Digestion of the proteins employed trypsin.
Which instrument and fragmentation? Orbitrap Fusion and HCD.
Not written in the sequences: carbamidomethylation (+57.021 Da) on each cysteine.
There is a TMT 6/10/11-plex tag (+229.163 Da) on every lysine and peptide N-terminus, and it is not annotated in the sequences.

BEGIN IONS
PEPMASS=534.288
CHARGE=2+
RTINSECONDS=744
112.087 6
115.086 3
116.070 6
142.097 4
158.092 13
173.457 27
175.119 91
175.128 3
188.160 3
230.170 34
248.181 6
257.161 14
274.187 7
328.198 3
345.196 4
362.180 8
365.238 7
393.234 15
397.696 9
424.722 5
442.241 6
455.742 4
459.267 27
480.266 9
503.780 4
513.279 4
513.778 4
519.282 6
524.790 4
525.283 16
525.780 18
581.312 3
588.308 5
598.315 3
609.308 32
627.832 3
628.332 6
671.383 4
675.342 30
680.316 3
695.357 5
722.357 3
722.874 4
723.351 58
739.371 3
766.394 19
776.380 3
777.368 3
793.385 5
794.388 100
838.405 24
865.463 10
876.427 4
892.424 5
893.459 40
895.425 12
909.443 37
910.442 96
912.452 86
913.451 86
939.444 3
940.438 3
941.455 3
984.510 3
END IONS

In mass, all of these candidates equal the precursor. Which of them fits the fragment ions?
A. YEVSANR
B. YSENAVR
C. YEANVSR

Choose B, YSENAVR. Count of matched b and y ions: 4 for A, 11 for B and 4 for C.

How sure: high
Ion assignments: 112.087 immonium R-NH3, 158.092 y1-NH3, 175.119 y1, 230.170 intact tag, 257.161 y2-NH3, 274.187 y2, 328.198 y3-NH3, 365.238 a1, 393.234 b1, 442.241 y4-NH3, 459.267 y4, 480.266 b2, 525.283 parent-H2O^2, 525.780 parent-NH3^2, 581.312 a3, 588.308 y5, 609.308 b3, 675.342 y6, 695.357 a4, 723.351 b4, 766.394 a5, 776.380 b5-H2O, 777.368 b5-NH3, 794.388 b5, 865.463 a6, 876.427 b6-NH3, 893.459 b6